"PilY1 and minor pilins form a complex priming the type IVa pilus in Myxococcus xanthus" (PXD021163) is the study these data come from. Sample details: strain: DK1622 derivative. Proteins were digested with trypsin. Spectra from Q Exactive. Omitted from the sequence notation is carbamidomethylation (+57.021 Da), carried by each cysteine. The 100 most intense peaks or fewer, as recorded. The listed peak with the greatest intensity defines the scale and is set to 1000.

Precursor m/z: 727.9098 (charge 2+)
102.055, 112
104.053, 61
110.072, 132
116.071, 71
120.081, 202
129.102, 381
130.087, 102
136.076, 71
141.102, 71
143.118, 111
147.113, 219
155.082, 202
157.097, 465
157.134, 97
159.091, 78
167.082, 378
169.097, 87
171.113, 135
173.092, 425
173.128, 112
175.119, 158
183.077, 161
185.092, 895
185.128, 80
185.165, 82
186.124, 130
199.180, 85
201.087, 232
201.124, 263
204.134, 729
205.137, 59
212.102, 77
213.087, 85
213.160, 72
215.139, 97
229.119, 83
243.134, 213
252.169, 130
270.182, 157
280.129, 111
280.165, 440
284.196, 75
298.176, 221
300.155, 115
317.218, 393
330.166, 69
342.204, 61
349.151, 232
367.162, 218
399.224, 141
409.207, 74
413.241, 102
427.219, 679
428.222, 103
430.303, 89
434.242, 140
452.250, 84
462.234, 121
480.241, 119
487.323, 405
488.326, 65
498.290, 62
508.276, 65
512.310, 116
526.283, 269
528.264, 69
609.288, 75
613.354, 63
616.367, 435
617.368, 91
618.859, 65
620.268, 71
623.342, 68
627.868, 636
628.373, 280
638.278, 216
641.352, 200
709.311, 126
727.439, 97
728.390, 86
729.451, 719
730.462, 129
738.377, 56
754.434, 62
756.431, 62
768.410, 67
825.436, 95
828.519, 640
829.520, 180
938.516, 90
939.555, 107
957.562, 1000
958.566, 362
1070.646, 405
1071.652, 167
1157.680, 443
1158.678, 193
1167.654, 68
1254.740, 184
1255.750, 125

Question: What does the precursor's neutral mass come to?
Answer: 1453.805 Da, obtained as 2 × (m/z − 1.00728).

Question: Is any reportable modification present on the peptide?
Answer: None.

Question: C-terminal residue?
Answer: K = lysine.

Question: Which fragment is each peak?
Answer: 147.113 (y1), 204.134 (y2), 317.218 (y3), 430.303 (y4), 487.323 (y5), 616.367 (y6), 828.519 (y8), 957.562 (y9), 1070.646 (y10), 1157.680 (y11), 1254.740 (y12), 627.868 (y12^2+), 201.087 (b2), 129.102 (y1-H2O), 130.087 (y1-NH3), 186.124 (y2-H2O), 939.555 (y9-H2O), 618.859 (y12-H2O^2+), 183.077 (b2-H2O), 280.129 (b3-H2O), 367.162 (b4-H2O), 480.241 (b5-H2O), 609.288 (b6-H2O), 102.055 (a1), 173.092 (a2), 141.102 (int. AP-CO), 143.118 (int. GL-CO), 157.097 (int. PS-CO), 167.082 (int. PS-H2O), 169.097 (int. AP), 171.113 (int. GL), 173.128 (int. SI-CO), 185.092 (int. PS), 185.165 (int. VI-CO), 201.124 (int. SI), 213.160 (int. VI), 215.139 (int. IE-CO), 229.119 (int. EV), 243.134 (int. IE), 280.165 (int. PSI-H2O), 284.196 (int. GLI), 298.176 (int. PSI), 300.155 (int. IEG), 330.166 (int. SIE), 342.204 (int. IEV), 399.224 (int. VIEG), 413.241 (int. IEGL), 427.219 (int. PSIE), 205.137 (y2 isotope), 428.222 (int. PSIE isotope), 488.326 (y5 isotope), 617.368 (y6 isotope), 628.373 (y12^2+ isotope), 829.520 (y8 isotope), 958.566 (y9 isotope), 1071.652 (y10 isotope), 1158.678 (y11 isotope), 1255.750 (y12 isotope)

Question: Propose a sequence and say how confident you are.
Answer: EAPSIEVIEGLIGK (confidence 99%)

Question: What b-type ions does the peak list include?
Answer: b2.

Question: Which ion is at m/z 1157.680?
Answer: m/z 1157.680 is assigned as y11, that is, the last 11 residues (SIEVIEGLIGK), charge 1+.

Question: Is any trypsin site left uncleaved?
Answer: None present.

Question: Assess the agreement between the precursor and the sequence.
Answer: The calculated m/z equals 727.9087; accordingly, the error equals +1.5 ppm.